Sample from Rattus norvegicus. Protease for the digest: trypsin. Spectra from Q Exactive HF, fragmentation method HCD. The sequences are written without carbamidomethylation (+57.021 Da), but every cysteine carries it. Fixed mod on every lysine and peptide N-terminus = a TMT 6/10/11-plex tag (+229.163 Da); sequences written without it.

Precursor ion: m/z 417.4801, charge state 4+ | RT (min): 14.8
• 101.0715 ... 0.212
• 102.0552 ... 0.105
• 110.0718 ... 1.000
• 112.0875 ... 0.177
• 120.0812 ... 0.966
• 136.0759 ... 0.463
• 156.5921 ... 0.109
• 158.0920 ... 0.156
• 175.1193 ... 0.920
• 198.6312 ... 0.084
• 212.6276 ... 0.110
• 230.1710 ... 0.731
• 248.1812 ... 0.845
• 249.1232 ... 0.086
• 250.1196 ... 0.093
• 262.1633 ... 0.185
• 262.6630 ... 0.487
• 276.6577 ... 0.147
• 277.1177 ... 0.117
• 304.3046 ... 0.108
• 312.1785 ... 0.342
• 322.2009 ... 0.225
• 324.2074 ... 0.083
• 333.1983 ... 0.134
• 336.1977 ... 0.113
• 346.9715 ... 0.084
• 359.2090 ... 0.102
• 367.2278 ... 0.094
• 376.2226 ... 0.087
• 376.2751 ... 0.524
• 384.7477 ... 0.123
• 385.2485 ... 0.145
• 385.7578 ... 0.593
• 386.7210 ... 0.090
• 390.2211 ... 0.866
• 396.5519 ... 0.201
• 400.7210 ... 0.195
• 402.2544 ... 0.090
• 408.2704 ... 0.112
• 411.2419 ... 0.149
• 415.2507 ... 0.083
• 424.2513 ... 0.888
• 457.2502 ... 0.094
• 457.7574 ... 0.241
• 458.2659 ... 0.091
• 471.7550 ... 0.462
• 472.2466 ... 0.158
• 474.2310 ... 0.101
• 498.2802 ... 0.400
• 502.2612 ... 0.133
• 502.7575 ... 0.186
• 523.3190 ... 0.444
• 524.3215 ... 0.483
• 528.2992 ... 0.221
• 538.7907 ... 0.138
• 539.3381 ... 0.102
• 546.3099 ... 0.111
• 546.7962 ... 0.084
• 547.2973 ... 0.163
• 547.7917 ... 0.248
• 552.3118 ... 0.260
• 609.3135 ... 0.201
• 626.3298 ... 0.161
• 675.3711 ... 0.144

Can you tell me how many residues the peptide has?
The peptide is 12 residues long.

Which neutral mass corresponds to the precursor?
1665.891 Da; that is (m/z − 1.00728) times 4.

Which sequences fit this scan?
QGHINYVQSVHR - high

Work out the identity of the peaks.
immonium H = 110.0718; y1 = 175.1193; b5++ = 390.2211; tag ion = 230.1710; a3 = 524.3215; immonium Y = 136.0759; b6++ = 471.7550; y4 = 498.2802; y2 = 312.1785; b3 = 552.3118; immonium Q = 101.0715; y5-NH3 = 609.3135; immonium R-NH3 = 112.0875; y5 = 626.3298; y1-NH3 = 158.0920; y3 = 411.2419; b3++ = 276.6577; b4++ = 333.1983; y2++ = 156.5921; b2 = 415.2507

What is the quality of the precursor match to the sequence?
Calculated m/z: 417.4798; error: +0.6 ppm.

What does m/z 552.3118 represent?
Ion b3 is the peak at m/z 552.3118: the first 3 residues (QGH), charge 1+.

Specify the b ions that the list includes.
b2, b3, b4, b5 and b6.

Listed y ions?
y1, y2, y3, y4 and y5.